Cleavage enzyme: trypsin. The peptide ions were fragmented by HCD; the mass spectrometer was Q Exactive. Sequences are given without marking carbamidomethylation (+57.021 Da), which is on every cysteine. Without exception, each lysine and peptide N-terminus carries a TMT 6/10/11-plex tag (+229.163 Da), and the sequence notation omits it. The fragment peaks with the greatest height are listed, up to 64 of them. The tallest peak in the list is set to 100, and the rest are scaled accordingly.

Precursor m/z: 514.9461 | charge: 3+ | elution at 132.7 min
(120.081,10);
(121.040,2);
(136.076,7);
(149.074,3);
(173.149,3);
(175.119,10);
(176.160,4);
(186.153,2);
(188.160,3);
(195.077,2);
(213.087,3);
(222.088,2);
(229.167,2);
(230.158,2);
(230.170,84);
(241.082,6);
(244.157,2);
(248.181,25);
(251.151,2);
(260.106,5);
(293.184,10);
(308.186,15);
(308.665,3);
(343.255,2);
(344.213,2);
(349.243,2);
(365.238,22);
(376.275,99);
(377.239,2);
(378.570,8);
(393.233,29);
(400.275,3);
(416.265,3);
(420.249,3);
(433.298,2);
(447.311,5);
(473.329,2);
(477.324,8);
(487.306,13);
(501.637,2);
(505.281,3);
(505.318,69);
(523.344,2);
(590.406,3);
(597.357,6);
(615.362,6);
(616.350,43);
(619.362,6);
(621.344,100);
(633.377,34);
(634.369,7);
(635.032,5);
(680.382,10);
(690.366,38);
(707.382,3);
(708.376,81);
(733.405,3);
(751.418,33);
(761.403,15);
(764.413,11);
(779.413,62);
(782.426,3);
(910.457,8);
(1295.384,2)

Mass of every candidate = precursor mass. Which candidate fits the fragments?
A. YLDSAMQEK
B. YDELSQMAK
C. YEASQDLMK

(A)

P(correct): 99%
Identified fragments: Imm-Y = 136.076 | cleaved tag = 230.170 | y2-H2O++ = 244.157 | internal MQ = 260.106 | y3-H2O++ = 308.186 | a1 = 365.238 | y1 = 376.275 | b1 = 393.233 | y2-H2O = 487.306 | y2 = 505.318 | y3-H2O = 615.362 | y3-NH3 = 616.350 | b3 = 621.344 | y3 = 633.377 | a4 = 680.382 | b4-H2O = 690.366 | b4 = 708.376 | a5 = 751.418 | b5-H2O = 761.403 | y4 = 764.413 | b5 = 779.413 | b6 = 910.457